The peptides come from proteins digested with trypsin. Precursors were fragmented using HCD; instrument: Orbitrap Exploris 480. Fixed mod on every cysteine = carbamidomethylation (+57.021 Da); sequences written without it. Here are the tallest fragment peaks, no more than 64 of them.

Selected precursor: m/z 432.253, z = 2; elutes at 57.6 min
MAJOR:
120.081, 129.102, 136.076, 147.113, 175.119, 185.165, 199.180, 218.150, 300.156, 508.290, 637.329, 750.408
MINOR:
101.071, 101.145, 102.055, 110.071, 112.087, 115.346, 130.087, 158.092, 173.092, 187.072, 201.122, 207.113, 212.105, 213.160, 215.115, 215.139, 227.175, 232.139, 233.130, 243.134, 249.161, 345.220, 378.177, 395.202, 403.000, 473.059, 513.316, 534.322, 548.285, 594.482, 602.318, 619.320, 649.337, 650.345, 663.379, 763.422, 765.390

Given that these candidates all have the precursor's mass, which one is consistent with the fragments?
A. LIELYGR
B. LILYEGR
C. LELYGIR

The answer is LIELYGR, option A.

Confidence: almost certain
Peak annotations: y1 at 175.119, y2 at 232.139, y3 at 395.202, y4 at 508.290, y5 at 637.329, y6 at 750.408, b2 at 227.175, y1-NH3 at 158.092, y2-NH3 at 215.115, y3-NH3 at 378.177, y5-H2O at 619.320, a2 at 199.180, int IE-CO at 215.139, int IE at 243.134, Imm-E at 102.055, Imm-R-NH3 at 112.087, Imm-Y at 136.076